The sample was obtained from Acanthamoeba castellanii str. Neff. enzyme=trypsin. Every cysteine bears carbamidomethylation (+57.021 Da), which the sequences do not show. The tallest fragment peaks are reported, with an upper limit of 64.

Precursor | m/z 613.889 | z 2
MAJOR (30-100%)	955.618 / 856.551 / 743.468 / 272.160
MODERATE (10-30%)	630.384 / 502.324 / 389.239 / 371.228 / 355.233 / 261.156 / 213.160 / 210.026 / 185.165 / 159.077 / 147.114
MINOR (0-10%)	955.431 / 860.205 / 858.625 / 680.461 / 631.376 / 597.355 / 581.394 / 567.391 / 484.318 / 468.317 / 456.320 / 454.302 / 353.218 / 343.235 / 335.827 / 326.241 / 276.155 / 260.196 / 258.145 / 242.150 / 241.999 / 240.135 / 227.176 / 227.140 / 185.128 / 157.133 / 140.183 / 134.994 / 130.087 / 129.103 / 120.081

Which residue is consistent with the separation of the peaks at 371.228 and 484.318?
The residue mass of leucine or isoleucine (L/I) is 113.084, which matches the gap of 113.090.

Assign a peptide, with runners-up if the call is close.
SAIVLLQLLEK
Assignment confidence: 0.99

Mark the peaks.
y(7) 856.55
y(8) 955.62
y(6) 743.47
b(3) 272.16
internal LLQ 355.23
internal IV-CO 185.17
b(2) 159.08
y(5) 630.38
y(4) 502.32
b(4) 371.23
y(1) 147.11
y(3) 389.24
internal IV 213.16
internal LLQL 468.32
y(1)-H2O 129.10
y(2)-H2O 258.15
y(2) 276.16
b(4)-H2O 353.22
b(5) 484.32
internal LL 227.18
y(1)-NH3 130.09
internal LQ 242.15
a(4) 343.24
internal VLLQ 454.30
a(5) 456.32
internal IVL 326.24
internal AI 185.13
internal AI-CO 157.13

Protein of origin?
Proteasome assembly chaperone family protein (ACA1_245660, L8GL66), residues 365 to 375.

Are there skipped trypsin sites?
Missed cleavages: none.

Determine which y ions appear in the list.
y1, y2, y3, y4, y5, y6, y7 and y8.

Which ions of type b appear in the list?
b2, b3, b4 and b5.